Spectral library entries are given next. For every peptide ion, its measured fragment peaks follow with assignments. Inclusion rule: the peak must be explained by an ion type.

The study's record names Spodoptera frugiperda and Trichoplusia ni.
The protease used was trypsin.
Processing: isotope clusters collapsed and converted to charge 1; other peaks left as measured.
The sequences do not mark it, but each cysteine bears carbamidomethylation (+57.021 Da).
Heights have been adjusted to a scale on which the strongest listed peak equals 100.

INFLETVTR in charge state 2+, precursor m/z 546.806
120.081 4 F immonium
175.119 4 y1
200.140 5 a2
211.108 9 b2-NH3
228.135 36 b2
233.165 5 internal FL-CO
234.124 6 internal NF-CO
259.141 3 y2-NH3
261.161 3 internal FL
262.119 3 internal NF
276.167 4 y2
358.173 3 b3-NH3
375.199 15 b3
476.283 24 y4
587.313 7 y5-H2O
605.326 68 y5
700.399 1 y6-H2O
718.410 57 y6
847.466 3 y7-H2O
865.479 100 y7
962.496 8 y8-NH3
979.522 51 y8
Est. probability: 99%